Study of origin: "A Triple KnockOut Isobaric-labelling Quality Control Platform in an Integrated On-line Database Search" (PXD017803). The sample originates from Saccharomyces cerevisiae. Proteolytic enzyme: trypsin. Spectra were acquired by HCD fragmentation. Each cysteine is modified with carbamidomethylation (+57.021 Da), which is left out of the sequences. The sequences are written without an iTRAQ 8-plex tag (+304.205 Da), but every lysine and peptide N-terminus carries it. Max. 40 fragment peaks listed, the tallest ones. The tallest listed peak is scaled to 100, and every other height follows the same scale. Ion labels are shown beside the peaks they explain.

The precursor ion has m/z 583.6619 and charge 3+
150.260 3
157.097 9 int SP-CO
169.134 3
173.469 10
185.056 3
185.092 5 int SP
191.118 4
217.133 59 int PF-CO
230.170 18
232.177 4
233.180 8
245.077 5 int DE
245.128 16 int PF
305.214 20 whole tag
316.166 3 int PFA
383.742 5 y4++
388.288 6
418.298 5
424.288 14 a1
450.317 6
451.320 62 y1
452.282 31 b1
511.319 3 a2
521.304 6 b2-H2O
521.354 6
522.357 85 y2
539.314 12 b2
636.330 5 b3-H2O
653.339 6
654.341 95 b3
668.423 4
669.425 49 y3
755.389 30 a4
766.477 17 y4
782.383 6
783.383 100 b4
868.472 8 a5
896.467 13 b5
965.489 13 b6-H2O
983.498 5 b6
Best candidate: FSDELSPFAK
Confidence: 99%
Error: +1.9 ppm; Share of listed intensity explained: 88%; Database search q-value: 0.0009; Protein's organism: Saccharomyces cerevisiae; Precursor neutral mass: 1747.964 Da; Stretches of unproven order: none